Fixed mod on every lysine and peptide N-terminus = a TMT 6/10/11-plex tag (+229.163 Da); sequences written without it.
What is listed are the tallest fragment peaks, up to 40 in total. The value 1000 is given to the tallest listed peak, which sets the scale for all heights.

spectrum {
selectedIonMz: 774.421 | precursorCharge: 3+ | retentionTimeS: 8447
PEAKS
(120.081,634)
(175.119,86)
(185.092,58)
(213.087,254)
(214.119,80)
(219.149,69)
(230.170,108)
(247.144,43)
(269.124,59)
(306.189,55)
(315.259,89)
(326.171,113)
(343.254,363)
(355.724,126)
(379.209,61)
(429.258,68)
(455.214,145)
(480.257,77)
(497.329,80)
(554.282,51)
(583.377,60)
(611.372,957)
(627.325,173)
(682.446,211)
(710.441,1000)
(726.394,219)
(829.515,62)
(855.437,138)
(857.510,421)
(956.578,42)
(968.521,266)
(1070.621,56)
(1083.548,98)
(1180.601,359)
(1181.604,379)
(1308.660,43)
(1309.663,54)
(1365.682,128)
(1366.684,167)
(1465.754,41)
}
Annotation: 175.119 y_1; 379.209 y_3; 480.257 y_4; 627.325 y_5; 726.394 y_6; 855.437 y_7; 968.521 y_8; 1083.548 y_9; 1180.601 y_10; 1308.660 y_12; 1365.682 y_13; 343.254 b_1; 497.329 b_3; 611.372 b_4; 710.441 b_5; 857.510 b_6; 956.578 b_7; 1070.621 b_9; 315.259 a_1; 583.377 a_4; 682.446 a_5; 829.515 a_6; 185.092 int. PD-28; 213.087 int. PD; 214.119 int. NV; 219.149 int. VF-28; 247.144 int. VF; 269.124 int. PGN; 326.171 int. PDL; 455.214 int. PDLE; 554.282 int. PDLEV; 120.081 immonium F; 230.170 whole tag; 1181.604 y_10 isotope; 1309.663 y_12 isotope; 1366.684 y_13 isotope
Candidates:
  LPGNVFVGGAPDLEVFTGFR	secure, 99%
PTMs: only the fixed ones; Chemical formula: C106[13C]4H166N25[15N]O29; Intensity explained: 96%; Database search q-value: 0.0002

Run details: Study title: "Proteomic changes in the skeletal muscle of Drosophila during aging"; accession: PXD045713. Biological source: Drosophila melanogaster. Sample conditions: run type: fraction series; strain: w1118; material: thorax (skeletal muscle), male; mixed conditions: age 1 week and 8 weeks; fraction: 9. Proteins were digested with trypsin. Fragmentation: HCD; instrument: Orbitrap Fusion.